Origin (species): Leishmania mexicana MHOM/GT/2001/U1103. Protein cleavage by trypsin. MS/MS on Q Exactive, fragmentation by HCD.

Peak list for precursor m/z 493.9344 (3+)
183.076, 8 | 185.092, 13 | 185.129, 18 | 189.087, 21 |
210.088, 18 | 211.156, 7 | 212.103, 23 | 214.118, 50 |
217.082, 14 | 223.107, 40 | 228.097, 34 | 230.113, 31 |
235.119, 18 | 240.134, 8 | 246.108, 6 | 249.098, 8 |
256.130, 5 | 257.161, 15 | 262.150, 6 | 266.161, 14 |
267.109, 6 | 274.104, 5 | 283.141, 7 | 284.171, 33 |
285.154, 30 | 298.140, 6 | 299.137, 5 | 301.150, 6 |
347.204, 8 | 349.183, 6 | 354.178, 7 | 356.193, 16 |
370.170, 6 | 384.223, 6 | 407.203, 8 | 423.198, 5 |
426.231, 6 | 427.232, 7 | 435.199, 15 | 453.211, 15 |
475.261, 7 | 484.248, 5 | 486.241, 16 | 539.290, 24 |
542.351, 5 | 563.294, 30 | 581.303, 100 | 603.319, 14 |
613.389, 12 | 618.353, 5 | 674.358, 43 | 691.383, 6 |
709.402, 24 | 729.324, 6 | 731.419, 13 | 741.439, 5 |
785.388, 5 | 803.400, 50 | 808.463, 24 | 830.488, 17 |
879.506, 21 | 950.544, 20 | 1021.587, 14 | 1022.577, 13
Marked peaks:
int SAA-18 212.10
int AAA 214.12
b3-18 228.10
int SAA 230.11
b3 246.11
y2-18 266.16
y2 284.17
int AAAA 285.15
int PAE 298.14
b4-18 299.14
int SAAA 301.15
b5-18 370.17
int PAEH 435.20
y4 484.25
y5-18 563.29
y5 581.30
y6-18 691.38
y6 709.40
y7 808.46
y8 879.51
y9 950.54
y10 1021.59
What it could be:
1) ASSAAAAAAVKPAEHK: 99%
Mods: none | Elemental formula: C63H106N20O21 | Matched intensity: 48%